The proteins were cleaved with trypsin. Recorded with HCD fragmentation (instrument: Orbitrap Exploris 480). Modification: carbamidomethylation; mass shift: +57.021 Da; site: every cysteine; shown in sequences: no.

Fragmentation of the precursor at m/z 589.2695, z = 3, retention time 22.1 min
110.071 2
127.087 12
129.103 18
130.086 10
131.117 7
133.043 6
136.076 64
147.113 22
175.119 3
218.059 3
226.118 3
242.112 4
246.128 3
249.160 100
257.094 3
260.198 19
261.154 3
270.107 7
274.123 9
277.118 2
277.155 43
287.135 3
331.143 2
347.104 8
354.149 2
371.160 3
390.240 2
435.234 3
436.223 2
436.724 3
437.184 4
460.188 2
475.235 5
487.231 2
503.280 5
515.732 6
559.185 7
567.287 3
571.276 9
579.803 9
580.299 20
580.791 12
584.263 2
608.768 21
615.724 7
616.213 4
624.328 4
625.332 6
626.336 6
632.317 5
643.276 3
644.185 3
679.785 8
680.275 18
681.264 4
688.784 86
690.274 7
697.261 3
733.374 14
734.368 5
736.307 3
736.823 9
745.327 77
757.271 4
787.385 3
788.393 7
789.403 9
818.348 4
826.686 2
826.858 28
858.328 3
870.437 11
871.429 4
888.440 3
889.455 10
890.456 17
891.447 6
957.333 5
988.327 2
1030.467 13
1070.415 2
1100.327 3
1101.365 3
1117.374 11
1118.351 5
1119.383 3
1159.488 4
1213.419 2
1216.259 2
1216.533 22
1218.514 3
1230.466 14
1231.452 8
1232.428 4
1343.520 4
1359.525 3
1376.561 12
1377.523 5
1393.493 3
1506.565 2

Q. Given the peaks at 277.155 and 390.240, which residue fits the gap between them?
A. Observed 113.085, residue mass 113.084, matched to leucine or isoleucine (L/I).

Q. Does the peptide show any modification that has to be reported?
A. Nope.

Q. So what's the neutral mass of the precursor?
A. The neutral mass is 1764.787 Da, from (m/z − 1.00728) × 3.

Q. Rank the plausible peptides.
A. IYICGECHTENEIK
Estimated confidence: 0.99

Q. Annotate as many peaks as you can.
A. imm(H) = 110.071 | y1-H2O = 129.103 | y1-NH3 = 130.086 | imm(C(cam)) = 133.043 | imm(Y) = 136.076 | y1 = 147.113 | internal CG = 218.059 | internal IC-CO = 246.128 | a2 = 249.160 | y2 = 260.198 | internal IC = 274.123 | b2 = 277.155 | internal ICG = 331.143 | internal CGE = 347.104 | b3 = 390.240 | internal YIC = 437.184 | internal ICGE = 460.188 | y4 = 503.280 | y8 2+ = 515.732 | y10 2+ = 608.768 | y11-H2O 2+ = 679.785 | b11-H2O 2+ = 680.275 | y11 2+ = 688.784 | y6 = 733.374 | y12 2+ = 745.327 | y13-NH3 2+ = 818.348 | y13 2+ = 826.858 | y7 = 870.437 | y8 = 1030.467 | y10 = 1216.533 | y11 = 1376.561

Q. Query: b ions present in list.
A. b2 and b3.

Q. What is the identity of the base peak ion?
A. Peak m/z 249.160 -> a2: the first 2 residues (IY), charge 1+, minus CO.

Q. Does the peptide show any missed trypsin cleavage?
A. It has none.